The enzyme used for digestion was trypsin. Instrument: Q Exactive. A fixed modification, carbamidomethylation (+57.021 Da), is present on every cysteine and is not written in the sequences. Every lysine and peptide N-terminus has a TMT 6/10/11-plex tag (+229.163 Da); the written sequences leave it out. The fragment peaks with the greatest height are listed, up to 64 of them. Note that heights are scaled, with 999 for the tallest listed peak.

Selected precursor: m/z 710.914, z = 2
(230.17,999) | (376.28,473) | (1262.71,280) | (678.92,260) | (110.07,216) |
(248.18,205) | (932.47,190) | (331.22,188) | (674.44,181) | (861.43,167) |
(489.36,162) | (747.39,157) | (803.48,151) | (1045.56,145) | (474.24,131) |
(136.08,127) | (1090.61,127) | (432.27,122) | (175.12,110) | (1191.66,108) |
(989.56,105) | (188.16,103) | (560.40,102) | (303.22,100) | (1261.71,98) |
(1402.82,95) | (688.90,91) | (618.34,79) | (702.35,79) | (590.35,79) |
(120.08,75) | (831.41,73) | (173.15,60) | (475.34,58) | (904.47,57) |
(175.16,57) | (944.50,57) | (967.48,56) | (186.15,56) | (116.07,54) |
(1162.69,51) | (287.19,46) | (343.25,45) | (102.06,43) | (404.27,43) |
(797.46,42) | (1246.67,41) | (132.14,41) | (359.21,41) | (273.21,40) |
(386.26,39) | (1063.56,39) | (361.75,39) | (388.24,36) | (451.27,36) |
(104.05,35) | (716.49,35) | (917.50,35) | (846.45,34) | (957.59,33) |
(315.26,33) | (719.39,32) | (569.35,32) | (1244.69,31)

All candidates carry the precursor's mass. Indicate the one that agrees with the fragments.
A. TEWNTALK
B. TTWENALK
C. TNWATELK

Pick B, TTWENALK. Match counts for b and y ions: 8 for A, 14 for B and 6 for C.

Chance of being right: 0.99
Fragment annotation: 102.06 imm. E | 230.17 intact tag | 303.22 a1 | 331.22 b1 | 376.28 y1 | 404.27 a2 | 432.27 b2 | 489.36 y2 | 560.40 y3 | 590.35 a3 | 618.34 b3 | 674.44 y4 | 719.39 a4 | 747.39 b4 | 803.48 y5 | 861.43 b5 | 904.47 a6 | 932.47 b6 | 989.56 y6 | 1045.56 b7 | 1090.61 y7